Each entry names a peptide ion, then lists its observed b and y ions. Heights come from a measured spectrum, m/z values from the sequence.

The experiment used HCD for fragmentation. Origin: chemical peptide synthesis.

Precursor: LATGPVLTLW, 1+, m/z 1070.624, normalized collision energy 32
[185.128,8][b2]  [205.097,18][y1]  [286.176,12][b3]  [318.181,24][y2]  [343.198,20][b4]
[419.229,4][y3]  [532.313,7][y4]  [539.319,100][b6]  [652.403,40][b7]  [728.434,13][y6]
[753.451,25][b8]  [785.456,4][y7]  [866.535,9][b9]  [886.503,4][y8]

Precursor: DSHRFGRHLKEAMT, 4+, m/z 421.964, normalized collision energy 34
[120.066,100][y1]  [203.066,4][b2]  [248.617,5][b4++]  [251.106,5][y2]  [286.144,1][b7+++]
[322.151,1][b5++]  [329.180,2][y8+++]  [331.830,1][b8+++]  [340.125,2][b3]  [346.686,1][y6++]
[348.187,2][y9+++]  [369.525,1][b9+++]  [397.210,1][y10+++]  [412.223,11][b10+++]  [428.712,10][b7++]
[449.243,23][y11+++]  [455.237,17][b11+++]  [478.916,37][b12+++]  [493.266,9][y8++]  [494.930,4][y12+++]
[522.597,4][b13+++]  [523.940,2][y13+++]  [553.784,12][b9++]  [595.311,1][y10++]  [617.831,13][b10++]
[673.362,4][y11++]  [682.353,15][b11++]  [717.871,9][b12++]  [856.417,1][b7]

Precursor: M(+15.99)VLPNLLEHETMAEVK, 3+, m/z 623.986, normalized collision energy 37
[147.113,57][y1]  [246.181,70][y2]  [247.111,100][b2]  [360.195,56][b3]  [375.224,8][y3]
[446.261,15][y4]  [472.729,15][y8++]  [537.250,4][y9++]  [571.291,3][b5]  [577.301,13][y5]
[593.792,7][y10++]  [650.334,11][y11++]  [678.349,27][y6]  [707.356,15][y12++]  [712.849,4][b12++]
[755.882,52][y13++]  [807.392,26][y7]  [944.451,40][y8]  [1073.493,40][y9]  [1186.577,25][y10]
[1299.661,10][y11]  [1413.704,8][y12]  [1510.757,2][y13]

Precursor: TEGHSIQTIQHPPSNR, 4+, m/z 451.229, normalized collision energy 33
[175.119,16][y1]  [231.098,9][b2]  [285.653,45][y5++]  [354.183,18][y6++]  [473.247,38][y4]
[505.251,6][b14+++]  [505.599,6][y13+++]  [512.210,9][b5]  [524.606,7][y14+++]  [525.278,23][y9++]
[567.620,7][y15+++]  [570.299,100][y5]  [589.307,17][y10++]  [689.365,26][y12++]  [707.358,24][y6]
[753.353,9][b7]  [835.417,9][y7]

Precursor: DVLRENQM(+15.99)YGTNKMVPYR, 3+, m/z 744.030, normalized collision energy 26
[175.119,51][y1]  [215.103,15][b2]  [428.220,29][b7++]  [435.235,89][y3]  [454.245,10][y7++]
[501.737,34][b8++]  [533.279,20][y9++]  [534.303,52][y4]  [614.811,29][y10++]  [662.304,11][b11++]
[665.344,100][y5]  [688.328,17][y11++]  [727.373,15][b6]  [752.358,10][y12++]  [793.439,34][y6]
[809.379,11][y13++]  [848.893,37][b14++]  [855.432,27][b7]  [898.427,40][b15++]  [907.482,28][y7]
[1002.467,22][b8]  [1008.530,14][y8]  [1028.485,65][b17++]  [1065.551,24][y9]  [1165.531,12][b9]
[1228.614,14][y10]

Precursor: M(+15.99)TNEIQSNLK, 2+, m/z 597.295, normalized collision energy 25
[147.113,20][y1]  [249.090,79][b2]  [260.197,12][y2]  [351.711,1][y6++]  [363.133,12][b3]
[374.240,11][y3]  [461.272,63][y4]  [473.254,5][y8++]  [492.176,38][b4]  [523.777,1][y9++]
[589.330,92][y5]  [605.260,24][b5]  [702.414,69][y6]  [733.319,9][b6]  [820.351,2][b7]
[831.457,45][y7]  [934.393,2][b8]  [945.500,100][y8]  [1046.548,19][y9]  [1047.478,2][b9]

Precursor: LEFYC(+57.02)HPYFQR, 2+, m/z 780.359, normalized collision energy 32
[175.119,8][y1]  [243.134,34][b2]  [303.178,4][y2]  [355.685,2][y5++]  [390.202,13][b3]
[424.214,4][y6++]  [450.246,7][y3]  [504.229,10][y7++]  [553.266,2][b4]  [585.761,9][y8++]
[613.309,6][y4]  [659.295,25][y9++]  [710.362,100][y5]  [723.817,8][y10++]  [847.421,34][y6]
[850.355,6][b6]  [1007.452,33][y7]  [1170.515,16][y8]  [1257.540,2][b9]  [1317.583,14][y9]
[1446.626,1][y10]

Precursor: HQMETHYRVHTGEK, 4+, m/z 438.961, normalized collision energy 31
[147.113,44][y1]  [266.125,41][b2]  [333.177,17][y3]  [361.831,14][b8+++]  [376.197,30][y9+++]
[397.165,16][b3]  [409.879,67][y10+++]  [434.225,37][y4]  [440.540,31][b10+++]  [493.230,39][b12+++]
[495.262,100][y8++]  [526.208,29][b4]  [536.244,74][b13+++]  [542.243,55][b8++]  [563.791,44][y9++]
[614.315,33][y10++]  [678.836,15][y11++]  [744.357,14][y12++]

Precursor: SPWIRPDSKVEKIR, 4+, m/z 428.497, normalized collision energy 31
[175.119,9][y1]  [185.092,10][b2]  [208.653,1][y3++]  [273.174,2][y4++]  [287.184,1][y7+++]
[288.203,6][y2]  [320.682,1][b5++]  [322.708,9][y5++]  [357.877,1][y9+++]  [371.171,2][b3]
[386.756,3][y6++]  [409.910,5][y10+++]  [416.298,16][y3]  [430.272,41][y7++]  [447.605,41][y11+++]
[487.785,1][y8++]  [509.632,100][y12+++]  [512.956,1][b13+++]  [534.285,1][b9++]  [536.311,9][y9++]
[541.982,27][y13+++]  [545.341,33][y4]  [614.362,4][y10++]  [644.409,20][y5]  [670.904,11][y11++]
[763.944,7][y12++]  [859.536,1][y7]  [1071.616,1][y9]

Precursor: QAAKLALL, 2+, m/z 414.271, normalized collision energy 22
[132.102,100][y1]  [200.103,12][b2]  [245.186,57][y2]  [271.140,2][b3]  [314.723,1][y6++]
[316.223,5][y3]  [348.724,12][b7++]  [429.307,7][y4]  [512.319,2][b5]  [557.402,11][y5]
[583.356,8][b6]  [628.439,43][y6]  [696.440,13][b7]  [699.476,15][y7]

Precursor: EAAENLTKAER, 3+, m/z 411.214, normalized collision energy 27
[175.119,7][y1]  [201.087,17][b2]  [252.150,5][y4++]  [272.124,1][b3]  [302.674,12][y5++]
[304.162,4][y2]  [359.216,14][y6++]  [375.199,25][y3]  [416.238,65][y7++]  [429.222,1][b8++]
[480.759,63][y8++]  [503.294,17][y4]  [516.278,100][y9++]  [529.262,1][b10++]  [551.796,12][y10++]
[604.341,34][y5]  [717.425,7][y6]  [831.468,8][y7]  [857.436,1][b8]  [960.511,1][y8]

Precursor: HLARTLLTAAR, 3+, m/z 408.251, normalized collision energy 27
[175.119,7][y1]  [209.624,1][y4++]  [239.648,3][b4++]  [246.156,1][y2]  [251.150,13][b2]
[266.166,1][y5++]  [290.172,2][b5++]  [317.193,4][y3]  [322.187,1][b3]  [346.714,6][b6++]
[403.256,6][b7++]  [418.241,16][y4]  [451.283,1][y8++]  [453.780,3][b8++]  [478.288,2][b4]
[486.801,69][y9++]  [489.298,4][b9++]  [524.817,2][b10++]  [531.325,9][y5]  [543.343,100][y10++]
[579.336,1][b5]  [644.409,2][y6]  [692.420,2][b6]  [745.457,3][y7]  [805.504,1][b7]
[906.552,1][b8]  [977.589,1][b9]

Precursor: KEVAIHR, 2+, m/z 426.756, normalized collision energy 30
[175.119,41][y1]  [258.145,9][b2]  [312.178,13][y2]  [357.213,6][b3]  [425.262,15][y3]
[496.299,49][y4]  [595.367,100][y5]  [724.410,97][y6]

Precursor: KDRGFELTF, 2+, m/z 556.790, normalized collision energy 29
[166.086,34][y1]  [244.129,4][b2]  [267.134,58][y2]  [302.664,1][b5++]  [367.185,7][b6++]
[380.218,3][y3]  [423.727,37][b7++]  [474.251,100][b8++]  [509.261,1][y4]  [604.320,3][b5]
[733.363,17][b6]  [846.447,32][b7]  [869.452,4][y7]  [947.495,8][b8]  [984.479,3][y8]